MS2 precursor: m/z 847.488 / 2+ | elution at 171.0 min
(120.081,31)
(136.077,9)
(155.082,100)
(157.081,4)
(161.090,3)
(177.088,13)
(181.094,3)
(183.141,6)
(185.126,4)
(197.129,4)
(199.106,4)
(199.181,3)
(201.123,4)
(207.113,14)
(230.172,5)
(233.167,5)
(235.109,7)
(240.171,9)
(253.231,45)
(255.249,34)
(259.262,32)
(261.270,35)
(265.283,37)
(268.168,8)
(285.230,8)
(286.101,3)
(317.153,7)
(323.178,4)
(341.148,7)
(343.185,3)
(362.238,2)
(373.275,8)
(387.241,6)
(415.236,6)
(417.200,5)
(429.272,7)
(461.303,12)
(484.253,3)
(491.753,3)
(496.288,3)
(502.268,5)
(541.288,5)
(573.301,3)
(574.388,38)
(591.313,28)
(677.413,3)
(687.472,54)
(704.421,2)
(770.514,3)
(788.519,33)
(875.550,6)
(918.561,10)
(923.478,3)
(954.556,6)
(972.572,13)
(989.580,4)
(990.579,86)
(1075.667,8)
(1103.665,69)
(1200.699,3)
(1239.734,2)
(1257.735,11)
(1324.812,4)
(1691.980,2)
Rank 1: [+304.2071]-GVILTSDLPGIFSA (almost certain)
PTMs: a TMTpro tag on the N-terminus; Molecular formula: C72[13C]7H129N15[15N]2O23; Calculated monoisotopic mass: 1692.9623 Da; Intensity explained: 61%; Bonds covered: 10 of 13; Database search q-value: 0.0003; Neutral mass: 1692.961 Da
Peak labels: F immonium = 120.081, int PG = 155.082, y2 = 177.088, int FS-CO = 207.113, int FS = 235.109, b1 = 362.238, int PGIF = 415.236, int LTSD = 417.200, b2 = 461.303, int PGIFS = 502.268, y6-H2O = 573.301, b3 = 574.388, y6 = 591.313, b4 = 687.472, b5-H2O = 770.514, b5 = 788.519, b6 = 875.550, b7-H2O = 972.572, b7 = 990.579, a8 = 1075.667, b8 = 1103.665, b10-H2O = 1239.734, b10 = 1257.735

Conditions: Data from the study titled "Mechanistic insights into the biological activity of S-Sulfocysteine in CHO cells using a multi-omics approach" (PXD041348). The sample was obtained from Cricetulus griseus. Sample conditions: run type: fraction series; strain: CHO-K1 GS; material: cells; extract: tryptic peptides, high pH reversed-phase fraction; fraction: fraction 3. The proteins had been digested by trypsin. MS/MS acquired on timsTOF Pro.